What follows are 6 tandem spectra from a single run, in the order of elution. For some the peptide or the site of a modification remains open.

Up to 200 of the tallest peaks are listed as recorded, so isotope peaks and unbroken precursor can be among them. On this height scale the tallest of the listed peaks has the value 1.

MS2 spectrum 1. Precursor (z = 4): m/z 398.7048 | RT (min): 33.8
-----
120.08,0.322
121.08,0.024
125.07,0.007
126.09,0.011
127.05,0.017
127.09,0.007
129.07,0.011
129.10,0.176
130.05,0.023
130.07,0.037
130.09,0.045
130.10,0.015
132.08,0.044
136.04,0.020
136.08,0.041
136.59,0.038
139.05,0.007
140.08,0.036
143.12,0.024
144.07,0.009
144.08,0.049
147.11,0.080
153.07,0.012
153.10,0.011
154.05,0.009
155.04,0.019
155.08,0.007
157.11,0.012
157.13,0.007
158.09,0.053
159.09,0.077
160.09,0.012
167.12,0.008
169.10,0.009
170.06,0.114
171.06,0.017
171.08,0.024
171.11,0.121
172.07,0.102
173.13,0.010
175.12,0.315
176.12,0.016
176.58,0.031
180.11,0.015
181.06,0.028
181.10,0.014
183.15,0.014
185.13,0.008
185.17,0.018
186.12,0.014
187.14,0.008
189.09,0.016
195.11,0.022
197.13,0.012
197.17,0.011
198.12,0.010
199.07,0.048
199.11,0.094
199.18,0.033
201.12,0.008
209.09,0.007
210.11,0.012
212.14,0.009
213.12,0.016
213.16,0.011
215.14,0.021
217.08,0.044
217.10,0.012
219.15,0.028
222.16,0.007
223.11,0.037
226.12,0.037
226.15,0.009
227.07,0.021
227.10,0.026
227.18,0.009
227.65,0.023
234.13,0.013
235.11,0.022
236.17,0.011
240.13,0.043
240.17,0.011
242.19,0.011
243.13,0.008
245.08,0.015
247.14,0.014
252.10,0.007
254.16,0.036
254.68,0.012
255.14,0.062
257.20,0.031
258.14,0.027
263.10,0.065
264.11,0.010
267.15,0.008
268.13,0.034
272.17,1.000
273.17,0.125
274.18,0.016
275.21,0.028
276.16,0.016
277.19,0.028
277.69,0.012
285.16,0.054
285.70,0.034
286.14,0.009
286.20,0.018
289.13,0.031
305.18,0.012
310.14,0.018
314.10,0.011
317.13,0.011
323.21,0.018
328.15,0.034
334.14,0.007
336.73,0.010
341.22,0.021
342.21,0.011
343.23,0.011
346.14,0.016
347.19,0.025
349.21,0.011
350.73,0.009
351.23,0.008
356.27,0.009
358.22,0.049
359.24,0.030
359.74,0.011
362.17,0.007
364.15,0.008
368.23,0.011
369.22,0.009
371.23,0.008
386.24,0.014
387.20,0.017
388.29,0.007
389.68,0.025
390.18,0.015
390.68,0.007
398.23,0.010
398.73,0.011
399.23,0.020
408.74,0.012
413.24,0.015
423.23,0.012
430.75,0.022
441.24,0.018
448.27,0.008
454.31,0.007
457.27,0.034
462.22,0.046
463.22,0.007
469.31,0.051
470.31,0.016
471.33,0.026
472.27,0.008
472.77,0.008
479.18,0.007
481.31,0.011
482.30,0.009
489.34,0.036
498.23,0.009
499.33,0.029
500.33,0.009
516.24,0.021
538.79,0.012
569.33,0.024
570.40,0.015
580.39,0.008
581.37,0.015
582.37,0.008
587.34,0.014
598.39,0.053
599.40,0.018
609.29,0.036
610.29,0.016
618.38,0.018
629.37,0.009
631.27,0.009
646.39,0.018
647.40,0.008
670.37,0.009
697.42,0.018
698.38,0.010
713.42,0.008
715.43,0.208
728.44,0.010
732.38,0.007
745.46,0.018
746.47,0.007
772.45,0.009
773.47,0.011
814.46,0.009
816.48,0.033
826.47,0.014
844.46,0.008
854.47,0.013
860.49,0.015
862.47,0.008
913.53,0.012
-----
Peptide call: KKE(+14.02)VVFDTDEDPR
Assignment confidence: 75%
Explained peaks: [(120.08, "F immonium"), (121.08, "F immonium M+1"), (129.10, "b(2)++"), (136.59, "y(2)++"), (157.11, "y(1)-H2O"), (158.09, "y(1)-NH3"), (175.12, "y(1)"), (176.12, "y(1) M+1"), (189.09, "internal DT-CO"), (199.07, "internal DT-H2O"), (215.14, "internal E(+14.02)V-CO"), (217.08, "internal DT"), (219.15, "internal VF-CO"), (227.07, "internal DE-H2O"), (235.11, "internal FD-CO"), (240.17, "b(2)-NH3"), (243.13, "internal E(+14.02)V"), (245.08, "internal DE"), (247.14, "internal VF"), (254.16, "y(2)-H2O"), (255.14, "y(2)-NH3"), (257.20, "b(2)"), (263.10, "internal FD"), (264.11, "internal FD M+1"), (272.17, "y(2)"), (273.17, "y(2) M+1"), (274.18, "y(2) M+2"), (346.14, "internal FDT-H2O"), (362.17, "internal VFD"), (364.15, "internal FDT"), (371.23, "internal KE(+14.02)V"), (387.20, "y(3)"), (430.75, "b(7)++"), (463.22, "internal VFDT"), (471.33, "a(4)"), (472.27, "b(8)-H2O++"), (479.18, "internal FDTD"), (481.31, "b(4)-H2O"), (482.30, "b(4)-NH3"), (498.23, "y(4)-H2O"), (499.33, "b(4)"), (500.33, "b(4) M+1"), (516.24, "y(4)"), (538.79, "b(9)++"), (570.40, "a(5)"), (580.39, "b(5)-H2O"), (581.37, "b(5)-NH3"), (598.39, "b(5)"), (599.40, "b(5) M+1"), (631.27, "y(5)"), (728.44, "b(6)-NH3"), (745.46, "b(6)"), (746.47, "b(6) M+1"), (860.49, "b(7)")]

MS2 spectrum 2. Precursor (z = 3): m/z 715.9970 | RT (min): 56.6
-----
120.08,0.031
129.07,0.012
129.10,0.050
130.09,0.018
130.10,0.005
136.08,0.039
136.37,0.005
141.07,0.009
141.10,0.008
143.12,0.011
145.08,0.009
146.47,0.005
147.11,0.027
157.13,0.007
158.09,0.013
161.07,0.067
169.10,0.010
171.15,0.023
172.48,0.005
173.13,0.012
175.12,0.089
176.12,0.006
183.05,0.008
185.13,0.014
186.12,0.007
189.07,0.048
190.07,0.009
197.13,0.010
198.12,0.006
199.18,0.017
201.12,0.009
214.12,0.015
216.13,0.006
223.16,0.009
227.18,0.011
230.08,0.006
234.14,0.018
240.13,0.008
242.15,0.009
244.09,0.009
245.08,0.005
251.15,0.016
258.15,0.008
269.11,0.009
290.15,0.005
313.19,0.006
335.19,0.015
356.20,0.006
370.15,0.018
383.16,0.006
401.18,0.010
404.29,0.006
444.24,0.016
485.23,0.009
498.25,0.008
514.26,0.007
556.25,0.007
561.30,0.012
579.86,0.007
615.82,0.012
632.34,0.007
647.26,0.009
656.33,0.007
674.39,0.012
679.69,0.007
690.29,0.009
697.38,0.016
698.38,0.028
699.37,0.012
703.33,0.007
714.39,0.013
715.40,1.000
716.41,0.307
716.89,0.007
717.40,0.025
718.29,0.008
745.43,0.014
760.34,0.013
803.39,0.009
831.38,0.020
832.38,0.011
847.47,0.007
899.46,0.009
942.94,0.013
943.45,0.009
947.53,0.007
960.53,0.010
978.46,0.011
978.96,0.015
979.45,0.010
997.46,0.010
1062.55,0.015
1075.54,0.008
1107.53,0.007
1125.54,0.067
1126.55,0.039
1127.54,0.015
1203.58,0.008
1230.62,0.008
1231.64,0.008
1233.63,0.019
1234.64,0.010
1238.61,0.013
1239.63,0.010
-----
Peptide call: GMAGGYTMHLPEKDSAYTSK at M+2
Assignment confidence: 99%
Modified residues: none; Elemental formula: C92H142N24O31S2; Calculated mass: 2142.9714 Da; Matched intensity: 20%
Explained peaks: [(129.10, "y(1)-H2O"), (130.09, "y(1)-NH3"), (136.08, "Y immonium"), (147.11, "y(1)"), (161.07, "a(2)"), (189.07, "b(2)"), (190.07, "b(2) M+1"), (216.13, "y(2)-H2O"), (234.14, "y(2)"), (335.19, "y(3)"), (370.15, "internal TMH"), (498.25, "y(4)"), (656.33, "y(6)"), (899.46, "y(8)"), (942.94, "y(17)++"), (978.46, "y(18)++"), (978.96, "y(18)++ M+1"), (979.45, "y(18)++ M+2"), (1107.53, "y(10)-H2O"), (1125.54, "y(10)"), (1126.55, "y(10) M+1"), (1127.54, "y(10) M+2"), (1238.61, "y(11)"), (1239.63, "y(11) M+1")]

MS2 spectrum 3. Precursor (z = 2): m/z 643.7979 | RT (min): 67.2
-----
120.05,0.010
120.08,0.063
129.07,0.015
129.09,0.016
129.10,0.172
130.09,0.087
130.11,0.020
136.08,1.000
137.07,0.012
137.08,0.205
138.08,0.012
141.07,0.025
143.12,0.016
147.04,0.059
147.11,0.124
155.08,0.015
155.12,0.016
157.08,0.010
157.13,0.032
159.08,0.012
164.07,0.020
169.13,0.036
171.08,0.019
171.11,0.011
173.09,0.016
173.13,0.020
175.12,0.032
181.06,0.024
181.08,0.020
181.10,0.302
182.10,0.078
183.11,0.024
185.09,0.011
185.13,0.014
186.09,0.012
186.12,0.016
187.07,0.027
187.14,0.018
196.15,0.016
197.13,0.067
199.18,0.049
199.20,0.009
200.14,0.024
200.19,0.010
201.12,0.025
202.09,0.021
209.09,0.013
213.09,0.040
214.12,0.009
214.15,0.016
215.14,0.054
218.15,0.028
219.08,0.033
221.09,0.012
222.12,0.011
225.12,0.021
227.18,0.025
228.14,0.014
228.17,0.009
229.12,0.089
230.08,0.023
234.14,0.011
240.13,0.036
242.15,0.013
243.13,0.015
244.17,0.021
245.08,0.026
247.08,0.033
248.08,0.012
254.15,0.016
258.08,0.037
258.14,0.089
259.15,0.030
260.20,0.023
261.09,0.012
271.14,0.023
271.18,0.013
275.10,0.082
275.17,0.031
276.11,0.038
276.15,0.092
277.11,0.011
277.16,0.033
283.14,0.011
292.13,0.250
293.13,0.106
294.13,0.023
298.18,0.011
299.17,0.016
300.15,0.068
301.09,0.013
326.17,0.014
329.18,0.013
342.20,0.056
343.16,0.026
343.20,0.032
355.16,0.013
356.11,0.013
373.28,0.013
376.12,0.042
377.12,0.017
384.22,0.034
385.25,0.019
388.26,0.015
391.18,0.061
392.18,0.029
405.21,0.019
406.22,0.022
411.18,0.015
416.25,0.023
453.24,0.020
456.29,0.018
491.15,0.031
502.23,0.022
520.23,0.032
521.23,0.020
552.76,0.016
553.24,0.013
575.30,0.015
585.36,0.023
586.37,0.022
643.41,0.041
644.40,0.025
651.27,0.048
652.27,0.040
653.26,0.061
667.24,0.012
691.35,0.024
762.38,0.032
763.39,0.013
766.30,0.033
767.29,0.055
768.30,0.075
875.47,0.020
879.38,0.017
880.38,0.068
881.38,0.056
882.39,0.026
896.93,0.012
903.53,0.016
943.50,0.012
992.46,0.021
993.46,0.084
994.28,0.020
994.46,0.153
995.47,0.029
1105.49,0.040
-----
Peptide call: YQLIDMEDEK at M+3
Assignment confidence: 99%
Modified residues: none; Elemental formula: C55H86N12O21S; Calculated mass: 1282.5751 Da; Matched intensity: 54%
Explained peaks: [(129.10, "y(1)-H2O"), (130.09, "y(1)-NH3"), (130.11, "y(1)-H2O M+1"), (136.08, "Y immonium"), (137.08, "Y immonium M+1"), (138.08, "Y immonium M+2"), (147.11, "y(1)"), (258.14, "y(2)-H2O"), (259.15, "y(2)-H2O M+1"), (275.10, "b(2)-NH3"), (276.15, "y(2)"), (277.16, "y(2) M+1"), (292.13, "b(2)"), (293.13, "b(2) M+1"), (294.13, "b(2) M+2"), (342.20, "internal LID"), (376.12, "internal DME"), (377.12, "internal DME M+1"), (391.18, "y(3)"), (392.18, "y(3) M+1"), (405.21, "b(3)"), (491.15, "internal DMED"), (520.23, "y(4)"), (521.23, "y(4) M+1"), (651.27, "y(5)"), (652.27, "y(5) M+1"), (766.30, "y(6)"), (767.29, "y(6) M+1"), (768.30, "y(6) M+2"), (879.38, "y(7)"), (880.38, "y(7) M+1"), (881.38, "y(7) M+2"), (882.39, "y(7) M+3"), (992.46, "y(8)"), (993.46, "y(8) M+1"), (994.46, "y(8) M+2"), (995.47, "y(8) M+3")]

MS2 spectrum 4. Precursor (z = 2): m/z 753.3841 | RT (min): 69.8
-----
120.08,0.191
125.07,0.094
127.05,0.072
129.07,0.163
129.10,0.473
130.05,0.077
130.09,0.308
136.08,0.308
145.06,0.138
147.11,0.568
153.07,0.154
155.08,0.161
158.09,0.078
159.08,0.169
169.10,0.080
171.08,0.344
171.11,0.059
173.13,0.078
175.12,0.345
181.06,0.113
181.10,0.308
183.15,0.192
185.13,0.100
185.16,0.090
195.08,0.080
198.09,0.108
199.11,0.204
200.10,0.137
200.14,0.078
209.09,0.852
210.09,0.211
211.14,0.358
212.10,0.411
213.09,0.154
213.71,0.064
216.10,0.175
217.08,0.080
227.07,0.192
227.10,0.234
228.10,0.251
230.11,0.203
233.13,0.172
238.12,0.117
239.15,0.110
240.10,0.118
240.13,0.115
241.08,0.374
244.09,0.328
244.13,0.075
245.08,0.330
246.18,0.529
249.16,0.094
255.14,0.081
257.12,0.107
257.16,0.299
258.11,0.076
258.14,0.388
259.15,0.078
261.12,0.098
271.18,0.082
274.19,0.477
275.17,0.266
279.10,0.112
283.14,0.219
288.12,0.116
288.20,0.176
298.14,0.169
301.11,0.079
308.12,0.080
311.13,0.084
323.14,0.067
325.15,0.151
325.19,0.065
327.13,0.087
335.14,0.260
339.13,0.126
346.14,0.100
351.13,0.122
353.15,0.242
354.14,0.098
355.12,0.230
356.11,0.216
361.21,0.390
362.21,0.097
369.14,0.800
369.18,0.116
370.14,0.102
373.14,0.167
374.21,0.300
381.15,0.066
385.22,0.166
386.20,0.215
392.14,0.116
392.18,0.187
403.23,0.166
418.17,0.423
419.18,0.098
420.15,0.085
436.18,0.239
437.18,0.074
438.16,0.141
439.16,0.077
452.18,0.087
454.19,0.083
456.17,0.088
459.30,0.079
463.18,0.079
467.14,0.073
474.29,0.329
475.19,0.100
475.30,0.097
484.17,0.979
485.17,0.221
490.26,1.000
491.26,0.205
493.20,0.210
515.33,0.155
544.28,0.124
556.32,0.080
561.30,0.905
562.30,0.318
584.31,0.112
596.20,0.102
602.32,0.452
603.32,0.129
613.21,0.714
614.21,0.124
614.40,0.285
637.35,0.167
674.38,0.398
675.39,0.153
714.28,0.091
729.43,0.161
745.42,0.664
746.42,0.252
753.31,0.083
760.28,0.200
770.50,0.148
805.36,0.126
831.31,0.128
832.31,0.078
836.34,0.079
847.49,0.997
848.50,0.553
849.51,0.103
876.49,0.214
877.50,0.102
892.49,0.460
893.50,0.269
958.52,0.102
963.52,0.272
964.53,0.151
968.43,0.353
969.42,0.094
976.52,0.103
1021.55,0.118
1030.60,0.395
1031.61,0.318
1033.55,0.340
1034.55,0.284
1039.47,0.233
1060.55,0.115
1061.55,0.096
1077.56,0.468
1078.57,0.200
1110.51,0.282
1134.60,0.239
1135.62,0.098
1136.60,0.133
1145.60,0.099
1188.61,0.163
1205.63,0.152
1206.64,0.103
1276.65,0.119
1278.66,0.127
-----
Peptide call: EPGSTGEPLYLDVK at M+1
Assignment confidence: 99%
Modified residues: none; Elemental formula: C67H105N15O24; Calculated mass: 1503.7457 Da; Matched intensity: 23%
Explained peaks: [(129.10, "y(1)-H2O"), (130.09, "y(1)-NH3"), (136.08, "Y immonium"), (147.11, "y(1)"), (199.11, "a(2)"), (209.09, "b(2)-H2O"), (227.10, "b(2)"), (246.18, "y(2)"), (288.12, "internal TGE"), (353.15, "b(4)-H2O"), (361.21, "y(3)"), (362.21, "y(3) M+1"), (374.21, "internal PLY"), (392.18, "internal YLD"), (454.19, "b(5)-H2O"), (474.29, "y(4)"), (475.30, "y(4) M+1"), (602.32, "y(11)-H2O++"), (637.35, "y(5)"), (847.49, "y(7)"), (848.50, "y(7) M+1"), (849.51, "y(7) M+2"), (958.52, "y(8)-H2O"), (1033.55, "y(9)"), (1034.55, "y(9) M+1"), (1134.60, "y(10)"), (1278.66, "y(12)")]

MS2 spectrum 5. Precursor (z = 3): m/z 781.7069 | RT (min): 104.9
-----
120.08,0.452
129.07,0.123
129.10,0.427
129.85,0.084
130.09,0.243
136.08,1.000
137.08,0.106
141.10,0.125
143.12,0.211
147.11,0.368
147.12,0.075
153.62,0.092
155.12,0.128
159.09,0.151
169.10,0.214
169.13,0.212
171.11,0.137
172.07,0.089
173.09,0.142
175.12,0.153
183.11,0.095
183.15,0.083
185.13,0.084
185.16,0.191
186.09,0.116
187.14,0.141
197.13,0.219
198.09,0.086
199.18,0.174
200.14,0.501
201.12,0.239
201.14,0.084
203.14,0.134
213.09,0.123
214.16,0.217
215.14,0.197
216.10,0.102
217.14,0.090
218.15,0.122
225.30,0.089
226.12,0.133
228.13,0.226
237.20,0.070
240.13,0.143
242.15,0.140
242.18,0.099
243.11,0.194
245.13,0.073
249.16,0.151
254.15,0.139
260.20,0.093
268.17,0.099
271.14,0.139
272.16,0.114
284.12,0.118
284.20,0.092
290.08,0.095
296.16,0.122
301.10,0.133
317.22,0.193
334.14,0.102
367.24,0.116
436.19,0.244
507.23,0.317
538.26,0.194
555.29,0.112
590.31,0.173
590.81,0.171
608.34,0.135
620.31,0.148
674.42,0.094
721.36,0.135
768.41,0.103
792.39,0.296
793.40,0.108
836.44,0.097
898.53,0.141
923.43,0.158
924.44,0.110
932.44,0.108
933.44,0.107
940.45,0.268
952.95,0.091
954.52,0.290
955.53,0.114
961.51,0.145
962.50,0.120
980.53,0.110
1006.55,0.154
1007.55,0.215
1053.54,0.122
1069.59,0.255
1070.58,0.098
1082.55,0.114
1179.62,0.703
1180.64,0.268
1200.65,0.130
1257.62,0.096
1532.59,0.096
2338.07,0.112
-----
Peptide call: NLMM(+15.99)TRPAFGGNLMATIAC(+57.02)EK at M+1
Assignment confidence: 50%
Lower-ranked matches: NLM(+15.99)MTRPAFGGNLMATIAC(+57.02)EK at M+1 (prob. 20%); N(+0.98)LM(+15.99)MTRPAFGGNLMATIAC(+57.02)EK (prob. 10%); NLM(+15.99)MTRPAFGGN(+0.98)LMATIAC(+57.02)EK (prob. 10%)
Explained peaks under the best match: [(120.08, "F immonium"), (129.10, "y(1)-H2O"), (130.09, "y(1)-NH3"), (147.11, "y(1)"), (200.14, "a(2)"), (201.14, "a(2) M+1"), (228.13, "b(2)"), (436.19, "y(3)"), (507.23, "y(4)"), (620.31, "y(5)"), (721.36, "y(6)"), (792.39, "y(7)"), (793.40, "y(7) M+1"), (923.43, "y(8)"), (924.44, "y(8) M+1")]

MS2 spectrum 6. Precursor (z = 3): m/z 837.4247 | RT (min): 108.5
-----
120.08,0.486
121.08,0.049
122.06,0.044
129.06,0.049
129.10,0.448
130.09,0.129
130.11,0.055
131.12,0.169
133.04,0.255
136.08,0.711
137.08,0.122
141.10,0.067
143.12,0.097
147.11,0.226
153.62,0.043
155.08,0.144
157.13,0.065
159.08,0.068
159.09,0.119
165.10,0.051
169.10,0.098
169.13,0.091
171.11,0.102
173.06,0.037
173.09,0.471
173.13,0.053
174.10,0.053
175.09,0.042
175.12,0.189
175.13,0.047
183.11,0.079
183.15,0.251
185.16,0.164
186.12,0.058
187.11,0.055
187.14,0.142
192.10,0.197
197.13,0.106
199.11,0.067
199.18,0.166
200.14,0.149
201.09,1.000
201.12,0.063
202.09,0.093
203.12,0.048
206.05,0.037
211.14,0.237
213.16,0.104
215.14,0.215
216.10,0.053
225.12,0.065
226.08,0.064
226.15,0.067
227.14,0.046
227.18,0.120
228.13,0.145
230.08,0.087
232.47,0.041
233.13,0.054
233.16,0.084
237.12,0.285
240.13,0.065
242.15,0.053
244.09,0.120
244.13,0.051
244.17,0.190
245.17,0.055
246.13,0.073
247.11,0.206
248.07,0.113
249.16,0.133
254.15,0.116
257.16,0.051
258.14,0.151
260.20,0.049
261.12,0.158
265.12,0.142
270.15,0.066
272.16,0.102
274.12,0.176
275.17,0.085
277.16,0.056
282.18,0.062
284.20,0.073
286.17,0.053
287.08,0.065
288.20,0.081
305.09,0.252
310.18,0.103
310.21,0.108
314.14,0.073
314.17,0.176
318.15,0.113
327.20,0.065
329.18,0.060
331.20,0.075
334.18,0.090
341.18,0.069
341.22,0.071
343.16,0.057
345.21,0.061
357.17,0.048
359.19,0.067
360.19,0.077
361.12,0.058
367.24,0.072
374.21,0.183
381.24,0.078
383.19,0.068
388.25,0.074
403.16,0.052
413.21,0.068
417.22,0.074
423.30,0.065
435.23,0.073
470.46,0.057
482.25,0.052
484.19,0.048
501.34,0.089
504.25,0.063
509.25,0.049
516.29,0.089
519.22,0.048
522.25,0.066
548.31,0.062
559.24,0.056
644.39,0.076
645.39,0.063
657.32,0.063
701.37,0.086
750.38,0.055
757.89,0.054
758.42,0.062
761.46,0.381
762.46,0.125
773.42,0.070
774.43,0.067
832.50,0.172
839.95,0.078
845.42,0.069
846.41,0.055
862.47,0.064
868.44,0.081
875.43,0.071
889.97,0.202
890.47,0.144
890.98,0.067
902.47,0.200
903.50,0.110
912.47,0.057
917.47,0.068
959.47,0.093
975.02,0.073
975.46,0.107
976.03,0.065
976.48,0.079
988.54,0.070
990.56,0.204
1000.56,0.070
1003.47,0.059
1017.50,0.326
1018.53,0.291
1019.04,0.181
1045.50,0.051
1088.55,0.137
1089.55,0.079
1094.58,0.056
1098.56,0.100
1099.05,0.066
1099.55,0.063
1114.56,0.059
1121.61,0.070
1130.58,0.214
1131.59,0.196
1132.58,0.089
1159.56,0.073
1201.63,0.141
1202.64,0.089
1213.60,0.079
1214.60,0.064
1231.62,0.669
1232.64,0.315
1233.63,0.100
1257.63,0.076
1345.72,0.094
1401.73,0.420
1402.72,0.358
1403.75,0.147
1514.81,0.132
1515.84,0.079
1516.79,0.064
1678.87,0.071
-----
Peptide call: AEIC(+57.02)SGLTYLGITIDEEKNNIR at M+1
Assignment confidence: 99%
Modified residues: carbamidomethylation on C4; Elemental formula: C107H177N29O38S; Calculated mass: 2508.2530 Da; Matched intensity: 39%
Explained peaks: [(133.04, "C(cam) immonium"), (136.08, "Y immonium"), (137.08, "Y immonium M+1"), (173.09, "a(2)"), (174.10, "a(2) M+1"), (175.12, "y(1)"), (201.09, "b(2)"), (202.09, "b(2) M+1"), (240.13, "internal SGL-H2O"), (254.15, "internal GLT-H2O"), (258.14, "internal SGL"), (272.16, "internal GLT"), (284.20, "internal LGI"), (286.17, "a(3)"), (287.08, "internal C(+57.02)SG-H2O"), (288.20, "y(2)"), (305.09, "internal C(+57.02)SG"), (314.17, "b(3)"), (334.18, "internal YLG"), (359.19, "internal SGLT"), (435.23, "internal GLTY"), (509.25, "y(8)++"), (516.29, "y(4)"), (644.39, "y(5)"), (645.39, "y(5) M+1"), (701.37, "y(12)++"), (773.42, "y(6)"), (889.97, "y(15)++"), (890.47, "y(15)++ M+1"), (902.47, "y(7)"), (975.02, "y(17)++"), (1017.50, "y(8)"), (1018.53, "y(18)++"), (1019.04, "y(18)++ M+1"), (1045.50, "b(19)-H2O++"), (1098.56, "y(19)++"), (1099.05, "y(19)++ M+1"), (1099.55, "y(19)++ M+2"), (1130.58, "y(9)"), (1131.59, "y(9) M+1"), (1159.56, "b(21)-NH3++"), (1213.60, "y(10)-H2O"), (1214.60, "y(10)-H2O M+1"), (1231.62, "y(10)"), (1232.64, "y(10) M+1"), (1233.63, "y(10) M+2"), (1401.73, "y(12)"), (1402.72, "y(12) M+1"), (1514.81, "y(13)")]

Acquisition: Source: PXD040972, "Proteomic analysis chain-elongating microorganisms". Sample conditions: organism: Clostridium kluyveri-dominated enrichment culture; material: cell pellet; medium: mineral medium. Proteolytic enzyme: trypsin. Recorded with HCD fragmentation (instrument: Q Exactive).